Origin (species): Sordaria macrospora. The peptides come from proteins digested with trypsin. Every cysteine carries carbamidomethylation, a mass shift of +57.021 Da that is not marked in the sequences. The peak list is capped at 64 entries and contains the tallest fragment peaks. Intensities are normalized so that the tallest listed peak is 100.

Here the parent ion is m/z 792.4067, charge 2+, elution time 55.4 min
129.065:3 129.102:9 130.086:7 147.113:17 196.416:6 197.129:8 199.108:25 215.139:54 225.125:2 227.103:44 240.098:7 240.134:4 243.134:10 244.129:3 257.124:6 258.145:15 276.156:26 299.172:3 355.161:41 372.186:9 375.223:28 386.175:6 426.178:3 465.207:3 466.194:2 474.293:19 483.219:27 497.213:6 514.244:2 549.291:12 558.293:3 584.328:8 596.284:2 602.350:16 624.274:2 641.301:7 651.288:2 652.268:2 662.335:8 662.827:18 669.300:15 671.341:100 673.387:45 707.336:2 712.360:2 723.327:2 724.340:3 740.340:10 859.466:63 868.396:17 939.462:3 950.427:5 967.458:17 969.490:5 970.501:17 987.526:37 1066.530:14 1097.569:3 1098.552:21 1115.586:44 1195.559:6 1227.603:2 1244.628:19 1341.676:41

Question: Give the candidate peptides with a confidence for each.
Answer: EIPEQQWAQVVEK (confidence 0.99)

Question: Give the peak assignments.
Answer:
147.113,y1 +K
276.156,y2 +E
375.223,y3 +V
474.293,y4 +V
602.350,y5 +Q
673.387,y6 +A
859.466,y7 +W
987.526,y8 +Q
1115.586,y9 +Q
558.293,y9 2+
1244.628,y10 +E
1341.676,y11 +P
671.341,y11 2+
243.134,b2 +EI
129.102,y1-H2O
130.086,y1-NH3
258.145,y2-H2O
970.501,y8-NH3
1097.569,y9-H2O
1098.552,y9-NH3
549.291,y9-H2O 2+
1227.603,y10-NH3
662.335,y11-H2O 2+
662.827,y11-NH3 2+
225.125,b2-H2O
707.336,b6-H2O
215.139,a2
199.108,int. PE-CO
227.103,int. PE
257.124,int. QQ
299.172,int. AQV
355.161,int. PEQ
483.219,int. PEQQ
514.244,int. QQWA
669.300,int. PEQQW
740.340,int. PEQQWA

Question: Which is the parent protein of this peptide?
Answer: alcohol dehydrogenase (SMACR_02442, A0A8S8ZTK0), residues 5 to 17.